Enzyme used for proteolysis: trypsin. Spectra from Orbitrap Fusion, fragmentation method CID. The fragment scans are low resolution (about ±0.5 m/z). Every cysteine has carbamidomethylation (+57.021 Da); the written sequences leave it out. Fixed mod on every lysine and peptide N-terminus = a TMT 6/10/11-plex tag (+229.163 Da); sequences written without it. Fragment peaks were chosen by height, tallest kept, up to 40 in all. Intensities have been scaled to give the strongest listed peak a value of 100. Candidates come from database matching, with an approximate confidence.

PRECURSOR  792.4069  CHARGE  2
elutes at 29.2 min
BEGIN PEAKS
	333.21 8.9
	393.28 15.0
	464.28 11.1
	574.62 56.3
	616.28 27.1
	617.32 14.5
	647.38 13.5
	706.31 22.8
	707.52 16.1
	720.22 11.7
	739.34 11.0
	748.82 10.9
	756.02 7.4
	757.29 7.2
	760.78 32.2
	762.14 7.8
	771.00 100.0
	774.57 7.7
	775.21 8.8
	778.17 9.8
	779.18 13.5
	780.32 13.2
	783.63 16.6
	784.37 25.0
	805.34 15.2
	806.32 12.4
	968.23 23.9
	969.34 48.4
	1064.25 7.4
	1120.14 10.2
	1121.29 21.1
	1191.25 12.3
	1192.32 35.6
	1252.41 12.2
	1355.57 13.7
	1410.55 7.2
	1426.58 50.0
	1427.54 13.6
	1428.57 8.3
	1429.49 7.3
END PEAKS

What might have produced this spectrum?
YAGGQVYPGEASR, probability 99%

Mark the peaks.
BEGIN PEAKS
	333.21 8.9 [y3]
	393.28 15.0 [b1]
	464.28 11.1 [b2]
	574.62 56.3 [unknown]
	616.28 27.1 [y6]
	617.32 14.5 [y6 13C]
	647.38 13.5 [unknown]
	706.31 22.8 [b5]
	707.52 16.1 [unknown]
	720.22 11.7 [unknown]
	739.34 11.0 [unknown]
	748.82 10.9 [unknown]
	756.02 7.4 [unknown]
	757.29 7.2 [unknown]
	760.78 32.2 [unknown]
	762.14 7.8 [y7-NH3]
	771.00 100.0 [unknown]
	774.57 7.7 [unknown]
	775.21 8.8 [unknown]
	778.17 9.8 [unknown]
	779.18 13.5 [y7]
	780.32 13.2 [unknown]
	783.63 16.6 [precursor-H2O^2+]
	784.37 25.0 [unknown]
	805.34 15.2 [b6]
	806.32 12.4 [unknown]
	968.23 23.9 [b7]
	969.34 48.4 [unknown]
	1064.25 7.4 [unknown]
	1120.14 10.2 [unknown]
	1121.29 21.1 [unknown]
	1191.25 12.3 [y12]
	1192.32 35.6 [unknown]
	1252.41 12.2 [unknown]
	1355.57 13.7 [unknown]
	1410.55 7.2 [unknown]
	1426.58 50.0 [unknown]
	1427.54 13.6 [unknown]
	1428.57 8.3 [unknown]
	1429.49 7.3 [unknown]
END PEAKS

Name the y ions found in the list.
y3, y6, y7 and y12.